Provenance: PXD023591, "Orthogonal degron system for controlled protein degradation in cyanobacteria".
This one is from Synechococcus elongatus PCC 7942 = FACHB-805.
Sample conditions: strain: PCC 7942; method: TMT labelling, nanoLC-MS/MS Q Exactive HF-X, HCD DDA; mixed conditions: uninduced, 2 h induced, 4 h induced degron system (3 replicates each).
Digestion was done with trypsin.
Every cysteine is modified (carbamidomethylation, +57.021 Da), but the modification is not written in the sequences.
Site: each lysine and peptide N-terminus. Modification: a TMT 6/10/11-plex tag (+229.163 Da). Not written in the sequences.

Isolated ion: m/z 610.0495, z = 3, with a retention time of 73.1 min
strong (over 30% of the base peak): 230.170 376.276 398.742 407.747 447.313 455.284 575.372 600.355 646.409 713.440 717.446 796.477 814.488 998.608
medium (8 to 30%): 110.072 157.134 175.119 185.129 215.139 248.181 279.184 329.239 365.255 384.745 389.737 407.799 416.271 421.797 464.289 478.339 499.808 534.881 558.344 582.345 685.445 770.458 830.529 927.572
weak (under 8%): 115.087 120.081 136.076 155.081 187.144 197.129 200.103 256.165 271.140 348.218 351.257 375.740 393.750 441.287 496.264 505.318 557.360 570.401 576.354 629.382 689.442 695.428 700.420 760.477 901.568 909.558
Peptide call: VSPSLTLAIAAQAK (near certain, 99%)
Theoretical neutral mass: 1827.1235 Da; Precursor error: +1.7 ppm; Matched intensity: 67%; Bonds covered: 12 of 13; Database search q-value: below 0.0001; Precursor neutral mass: 1827.127 Da
Fragment annotation:
b6 814.488
y2 447.313
b6-H2O 796.477
y1 376.276
y4 646.409
whole tag 230.170
y5 717.446
b8 998.608
y3 575.372
b5 713.440
b4 600.355
b7 927.572
b2 416.271
y6 830.529
internal LA 185.129
internal LA-CO 157.134
b4-H2O 582.345
b1 329.239
internal LT 215.139
a5 685.445
y7 901.568
internal LT-H2O 197.129
internal LT-CO 187.144
internal AQ 200.103
internal AAQ 271.140
y5-NH3 700.420
y4-NH3 629.382
y3-H2O 557.360
internal AIA 256.165
b5-H2O 695.428
b7-H2O 909.558